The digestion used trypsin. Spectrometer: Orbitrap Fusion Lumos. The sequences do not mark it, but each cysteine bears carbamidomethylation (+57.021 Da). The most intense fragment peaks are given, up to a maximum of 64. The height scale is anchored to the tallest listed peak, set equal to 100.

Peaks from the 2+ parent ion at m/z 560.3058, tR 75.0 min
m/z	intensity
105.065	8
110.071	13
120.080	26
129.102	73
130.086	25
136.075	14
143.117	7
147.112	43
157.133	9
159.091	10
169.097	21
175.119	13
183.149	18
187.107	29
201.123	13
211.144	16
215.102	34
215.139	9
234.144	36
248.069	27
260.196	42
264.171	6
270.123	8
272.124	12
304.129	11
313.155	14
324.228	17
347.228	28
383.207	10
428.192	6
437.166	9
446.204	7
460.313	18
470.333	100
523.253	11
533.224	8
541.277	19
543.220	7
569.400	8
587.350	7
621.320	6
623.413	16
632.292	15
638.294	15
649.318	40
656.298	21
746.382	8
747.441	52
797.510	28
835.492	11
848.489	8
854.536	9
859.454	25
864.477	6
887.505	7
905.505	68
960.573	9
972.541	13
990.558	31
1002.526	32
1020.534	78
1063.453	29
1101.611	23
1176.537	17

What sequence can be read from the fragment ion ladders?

Taking the precursor at m/z 560.3058 with its charge of 2+, we get a neutral mass of 1118.597 Da.

y ladder from the C-terminus, baseline water + proton = 19.018:
y1 147.112: +128.094 = K
y2 234.144: +87.032 = S
y3 347.228: +113.084 = L/I
y4 460.313: +113.085 = L/I
y6 747.441: +287.128 = a mass that would fit M + R, or T + W
y7 848.489: +101.048 = T
y8 905.505: +57.016 = G
y9 1020.534: +115.029 = D
Difference between MH+ and the last y ion: 99.07 = V

b ions in order from the N-terminus, measured from a proton (1.007):
b2 215.102: +214.095 = a mass that would fit D + V
b3 272.124: +57.022 = G

From these steps alone: VDGT<gap 287.128>LLSK. Read L as L or I.

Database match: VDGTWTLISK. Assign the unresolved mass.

287.128: WT, 287.127 by calculation
Calculated mass 1118.597 Da; observed 1118.597 Da.

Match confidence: confident
Explained peaks: 1020.534: y9+ | 129.102: y1-H2O+ | 905.505: y8+ | 747.441: y6+ | 147.112: y1+ | 234.144: y2+ | 215.102: b2+ | 1002.526: y9-H2O+ | 187.107: a2+ | 347.228: y3+ | 130.086: y1-NH3+ | 460.313: y4+ | 272.124: b3+ | 159.091: imm(W) | 848.489: y7+ | 887.505: y8-H2O+ | 446.204: internal-GTWT